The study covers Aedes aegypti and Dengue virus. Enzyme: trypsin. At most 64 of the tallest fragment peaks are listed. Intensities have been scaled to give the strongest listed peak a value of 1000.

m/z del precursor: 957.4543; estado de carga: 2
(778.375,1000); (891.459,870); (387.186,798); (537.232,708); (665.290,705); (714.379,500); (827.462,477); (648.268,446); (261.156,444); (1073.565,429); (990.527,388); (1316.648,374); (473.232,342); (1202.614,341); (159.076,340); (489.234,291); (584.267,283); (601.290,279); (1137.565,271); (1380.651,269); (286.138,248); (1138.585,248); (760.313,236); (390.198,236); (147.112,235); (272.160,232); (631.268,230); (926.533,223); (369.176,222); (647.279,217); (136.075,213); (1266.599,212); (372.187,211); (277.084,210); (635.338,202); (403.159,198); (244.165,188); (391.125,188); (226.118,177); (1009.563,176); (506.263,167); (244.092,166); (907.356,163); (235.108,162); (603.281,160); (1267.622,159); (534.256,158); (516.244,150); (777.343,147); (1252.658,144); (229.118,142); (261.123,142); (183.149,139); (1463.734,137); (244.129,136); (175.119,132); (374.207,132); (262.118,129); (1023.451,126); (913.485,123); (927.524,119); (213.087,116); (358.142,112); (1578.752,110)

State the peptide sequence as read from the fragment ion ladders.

Neutral precursor mass: 1912.894 Da, from m/z 957.4543 at charge 2+.

y series, read from the C-terminus, beginning at water plus a proton (19.018):
y1 147.112: +128.094 = K
y2 261.156: +114.044 = N
y3 390.198: +129.042 = E
y4 537.232: +147.034 = M(+15.99)
y5 665.290: +128.058 = Q
y6 778.375: +113.085 = L/I
y7 891.459: +113.084 = L/I
y8 990.527: +99.068 = V
y9 1137.565: +147.038 = M(+15.99)
y10 1266.599: +129.034 = E
y11 1380.651: +114.052 = N
From the final y ion to the full peptide (MH+): 533.25 = a gap (residues unknown)

Take a proton (1.007) as the start and read the b series from the N-terminus:
b2 159.076: +158.069 = possibly A + S, or G + T (order not shown)
b3 272.160: +113.084 = L/I
b4 387.186: +115.026 = D
b5 534.256: +147.070 = F
b7 777.343: +243.087 = possibly D + Q, or E + N, or G + W (order not shown)
b9 1023.451: +246.108 = possibly M(+15.99) + V (order not shown)

Reading, N- to C-terminus: <gap 158.069>LDFNEM(ox)VLLQM(ox)ENK (unresolved stretches are given as masses). L = Leu or Ile.

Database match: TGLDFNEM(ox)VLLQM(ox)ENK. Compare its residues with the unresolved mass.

The gap of 158.069 is TG, calculated 158.069.
Whole peptide: calculated 1912.891 Da, measured 1912.894.

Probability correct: 99%
Labelled peaks: 147.11 [y1]; 159.08 [b2]; 229.12 [internal LD]; 244.09 [internal NE]; 244.13 [y2-NH3]; 244.17 [a3]; 261.16 [y2]; 262.12 [internal FN]; 272.16 [b3]; 277.08 [internal EM(ox)]; 286.14 [internal GLD]; 369.18 [b4-H2O]; 372.19 [y3-H2O]; 387.19 [b4]; 390.20 [y3]; 391.13 [internal NEM(ox)]; 473.23 [y4-CH4SO]; 489.23 [internal EM(ox)VL]; 506.26 [a5]; 516.24 [b5-H2O]; 534.26 [b5]; 537.23 [y4]; 601.29 [y5-CH4SO]; 631.27 [b6-NH3]; 647.28 [y5-H2O]; 648.27 [y5-NH3]; 665.29 [y5]; 714.38 [y6-CH4SO]; 760.31 [b7-NH3]; 777.34 [b7]; 778.38 [y6]; 827.46 [y7-CH4SO]; 891.46 [y7]; 907.36 [b8-NH3]; 926.53 [y8-CH4SO]; 990.53 [y8]; 1023.45 [b9]; 1073.57 [y9-CH4SO]; 1137.57 [y9]; 1202.61 [y10-CH4SO]; 1266.60 [y10]; 1316.65 [y11-CH4SO]; 1380.65 [y11]; 1578.75 [y13-CH4SO]